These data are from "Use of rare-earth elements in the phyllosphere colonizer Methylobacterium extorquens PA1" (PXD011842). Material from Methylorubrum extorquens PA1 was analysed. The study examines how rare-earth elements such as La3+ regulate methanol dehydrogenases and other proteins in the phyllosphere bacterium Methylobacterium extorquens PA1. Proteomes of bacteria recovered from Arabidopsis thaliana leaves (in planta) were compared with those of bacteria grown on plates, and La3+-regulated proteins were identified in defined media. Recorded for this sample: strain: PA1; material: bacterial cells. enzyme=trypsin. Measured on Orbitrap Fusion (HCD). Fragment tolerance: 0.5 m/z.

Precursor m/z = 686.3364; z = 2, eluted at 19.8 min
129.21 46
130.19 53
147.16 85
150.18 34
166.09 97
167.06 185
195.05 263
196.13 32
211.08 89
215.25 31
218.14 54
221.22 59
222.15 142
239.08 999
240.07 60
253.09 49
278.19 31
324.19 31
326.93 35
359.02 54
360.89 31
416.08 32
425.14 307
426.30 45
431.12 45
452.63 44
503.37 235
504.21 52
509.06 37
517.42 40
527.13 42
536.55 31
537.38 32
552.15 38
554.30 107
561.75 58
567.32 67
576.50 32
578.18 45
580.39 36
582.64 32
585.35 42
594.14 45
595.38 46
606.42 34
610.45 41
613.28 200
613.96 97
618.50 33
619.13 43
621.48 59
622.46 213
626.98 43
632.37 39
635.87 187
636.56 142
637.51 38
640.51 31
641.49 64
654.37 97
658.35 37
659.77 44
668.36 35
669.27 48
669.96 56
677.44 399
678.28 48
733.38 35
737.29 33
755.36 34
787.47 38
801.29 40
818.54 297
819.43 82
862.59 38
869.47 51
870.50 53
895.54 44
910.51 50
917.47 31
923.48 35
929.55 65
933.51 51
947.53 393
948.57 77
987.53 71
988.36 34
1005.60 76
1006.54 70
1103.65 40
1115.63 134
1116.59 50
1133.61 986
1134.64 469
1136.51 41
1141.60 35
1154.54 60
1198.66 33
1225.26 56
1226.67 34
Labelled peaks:
y1+ +K: 147.16
y2+ +A: 218.14
y4+ +RE: 503.37
y7+ +SLD: 818.54
y8+ +E: 947.53
y9+ +W: 1133.61
y10++ +H: 635.87
b2+ +TH: 239.08
b3+ +W: 425.14
b4+ +E: 554.30
b7+ +SLD: 869.47
b9+ +RE: 1154.54
y1-H2O+: 129.21
y1-NH3+: 130.19
y8-H2O+: 929.55
y9-H2O+: 1115.63
b2-H2O+: 221.22
b2-NH3+: 222.15
b9-H2O+: 1136.51
a2+: 211.08
a5+ or b10++: 613.28
parent-H2O++: 677.44
b3+ M+1: 426.30
y4+ M+1: 504.21
y7+ M+1: 819.43
y8+ M+1: 948.57
y9+ M+1: 1134.64
Potential peptides:
1. THWESLDREAK	99%
Modified residues: none | Intensity explained: 59% | Backbone bonds with an ion: 7 of 10 | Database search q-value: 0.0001 | Stretches of unproven order: S5-D7, R8-E9